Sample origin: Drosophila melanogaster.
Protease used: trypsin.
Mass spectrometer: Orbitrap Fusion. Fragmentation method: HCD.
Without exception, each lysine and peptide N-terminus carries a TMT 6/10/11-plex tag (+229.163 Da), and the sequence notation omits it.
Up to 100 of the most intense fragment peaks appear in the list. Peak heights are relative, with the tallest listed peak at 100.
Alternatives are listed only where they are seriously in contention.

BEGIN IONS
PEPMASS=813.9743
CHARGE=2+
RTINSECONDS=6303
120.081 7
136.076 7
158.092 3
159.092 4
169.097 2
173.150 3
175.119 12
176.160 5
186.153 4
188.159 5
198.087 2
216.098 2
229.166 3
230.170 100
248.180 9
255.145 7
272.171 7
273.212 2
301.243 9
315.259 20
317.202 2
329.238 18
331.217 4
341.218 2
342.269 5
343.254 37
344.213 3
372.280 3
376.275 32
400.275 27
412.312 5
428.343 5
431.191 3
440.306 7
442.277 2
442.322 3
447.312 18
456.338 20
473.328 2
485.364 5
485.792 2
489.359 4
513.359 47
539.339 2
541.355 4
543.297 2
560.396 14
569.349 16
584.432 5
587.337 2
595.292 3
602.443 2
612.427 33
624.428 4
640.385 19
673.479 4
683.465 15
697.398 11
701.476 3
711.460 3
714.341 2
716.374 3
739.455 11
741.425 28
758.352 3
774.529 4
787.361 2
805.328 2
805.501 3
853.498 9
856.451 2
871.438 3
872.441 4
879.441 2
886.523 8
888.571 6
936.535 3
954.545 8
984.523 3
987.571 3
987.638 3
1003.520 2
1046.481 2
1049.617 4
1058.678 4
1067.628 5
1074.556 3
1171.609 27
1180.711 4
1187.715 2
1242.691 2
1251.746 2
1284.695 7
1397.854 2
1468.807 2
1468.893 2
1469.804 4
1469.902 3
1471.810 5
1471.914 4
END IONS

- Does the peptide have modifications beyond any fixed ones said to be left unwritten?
  No, there is none to report.

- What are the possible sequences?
  ILPAFDTPTGIPR [confident]

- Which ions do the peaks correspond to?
  175.119 = y1; 272.171 = y2; 442.277 = y4; 741.425 = y7; 856.451 = y8; 1003.520 = y9; 1074.556 = y10; 1171.609 = y11; 1284.695 = y12; 343.254 = b1; 456.338 = b2; 624.428 = b4; 886.523 = b6; 987.571 = b7; 1242.691 = b10; 158.092 = y1-NH3; 255.145 = y2-NH3; 315.259 = a1; 428.343 = a2; 431.191 = internal PAFD; 120.081 = imm F; 230.170 = whole tag

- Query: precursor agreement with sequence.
  The theoretical m/z is 813.9745, which gives an error of -0.2 ppm.

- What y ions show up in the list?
  y1, y2, y4, y7, y8, y9, y10, y11 and y12.